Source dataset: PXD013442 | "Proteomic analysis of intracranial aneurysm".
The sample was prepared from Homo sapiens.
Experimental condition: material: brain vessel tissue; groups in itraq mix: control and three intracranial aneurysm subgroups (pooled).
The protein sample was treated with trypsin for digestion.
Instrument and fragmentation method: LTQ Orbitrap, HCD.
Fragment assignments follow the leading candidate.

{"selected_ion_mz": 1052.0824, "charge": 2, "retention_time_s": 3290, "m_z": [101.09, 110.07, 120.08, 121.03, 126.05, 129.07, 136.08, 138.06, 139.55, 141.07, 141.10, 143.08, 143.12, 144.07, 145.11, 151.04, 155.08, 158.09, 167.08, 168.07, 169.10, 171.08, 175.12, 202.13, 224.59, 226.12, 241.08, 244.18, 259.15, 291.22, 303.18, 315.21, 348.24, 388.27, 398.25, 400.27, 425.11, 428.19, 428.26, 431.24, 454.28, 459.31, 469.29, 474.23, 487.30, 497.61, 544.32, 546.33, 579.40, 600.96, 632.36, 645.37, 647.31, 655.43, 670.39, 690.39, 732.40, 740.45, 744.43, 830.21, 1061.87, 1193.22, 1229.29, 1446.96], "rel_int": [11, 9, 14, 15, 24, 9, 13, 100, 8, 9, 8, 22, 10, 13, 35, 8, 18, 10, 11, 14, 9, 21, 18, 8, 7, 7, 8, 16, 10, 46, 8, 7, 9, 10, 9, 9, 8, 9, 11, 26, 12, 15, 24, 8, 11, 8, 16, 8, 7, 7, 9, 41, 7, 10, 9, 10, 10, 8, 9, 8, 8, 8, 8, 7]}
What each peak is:
ion	m/z
y1 +R	175.12
y2 +Q	303.18
y3 +Q	431.24
y4 +I	544.32
y5 +T	645.37
y6 +V	744.43
b1 +(+144.10)-V	244.18
b3 +VG	400.27
b4 +S	487.30
b7 +SGT	732.40
y1-17	158.09
b4-18	469.29
a4	459.31
tag ion	145.11
Top hit: (+144.10)-VVGSSGTQEASVLVTIQQR
Match probability: 0.99
Modifications: an iTRAQ 4-plex tag on the N-terminus
Formula: C86[13C]3H155N26[15N]O31
Bond coverage: 10 of 18
Protein: Basement membrane-specific heparan sulfate proteoglycan core protein (HSPG2, P98160)
Location: 2505-2523
Neutral mass: 2102.150 Da
Order not shown by the fragments: V2-G3, S5-T7, Q8-L13